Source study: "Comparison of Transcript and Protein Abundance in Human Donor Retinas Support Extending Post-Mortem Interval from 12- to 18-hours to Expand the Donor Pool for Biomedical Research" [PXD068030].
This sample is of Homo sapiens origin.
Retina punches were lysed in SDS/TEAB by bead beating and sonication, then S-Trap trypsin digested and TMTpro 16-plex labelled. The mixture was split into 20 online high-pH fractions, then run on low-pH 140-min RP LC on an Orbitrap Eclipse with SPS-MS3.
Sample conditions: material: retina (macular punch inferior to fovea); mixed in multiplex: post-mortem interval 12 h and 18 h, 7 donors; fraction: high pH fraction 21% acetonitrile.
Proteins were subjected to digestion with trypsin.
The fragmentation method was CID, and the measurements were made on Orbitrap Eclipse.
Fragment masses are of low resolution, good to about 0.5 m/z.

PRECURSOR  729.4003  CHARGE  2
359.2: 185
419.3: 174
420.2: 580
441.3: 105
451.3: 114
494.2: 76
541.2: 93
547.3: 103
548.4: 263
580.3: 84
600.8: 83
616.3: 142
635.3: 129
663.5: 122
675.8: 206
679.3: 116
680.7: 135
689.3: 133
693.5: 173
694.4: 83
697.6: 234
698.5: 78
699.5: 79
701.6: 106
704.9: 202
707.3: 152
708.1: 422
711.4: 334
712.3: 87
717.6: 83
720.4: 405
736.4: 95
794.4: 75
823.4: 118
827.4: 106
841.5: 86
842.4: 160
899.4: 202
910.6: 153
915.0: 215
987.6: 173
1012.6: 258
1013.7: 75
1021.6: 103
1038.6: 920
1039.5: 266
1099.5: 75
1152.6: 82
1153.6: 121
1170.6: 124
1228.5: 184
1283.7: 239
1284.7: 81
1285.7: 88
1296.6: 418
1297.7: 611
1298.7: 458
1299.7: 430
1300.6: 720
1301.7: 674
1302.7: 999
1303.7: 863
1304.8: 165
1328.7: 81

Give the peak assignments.
359.2	y3
823.4	y7
910.6	y8
1038.6	y9
420.2	b1
548.4	b2
635.3	b3
736.4	b4
899.4	b5
1012.6	b6
1099.5	b7
1170.6	b8
1283.7	b9
1152.6	b8-H2O
1153.6	b8-NH3
720.4	precursor-H2O 2+
1013.7	b6 13C
1039.5	y9 13C
1284.7	b9 13C

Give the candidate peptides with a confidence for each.
(+304.21)-DQSTYISAIR
Assignment confidence: 99%

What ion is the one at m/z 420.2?
m/z 420.2 represents b1, namely the first residue (D), charge 1+.

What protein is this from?
Nuclear RNA export factor 1 (NXF1, Q9UBU9), residues 333 to 342.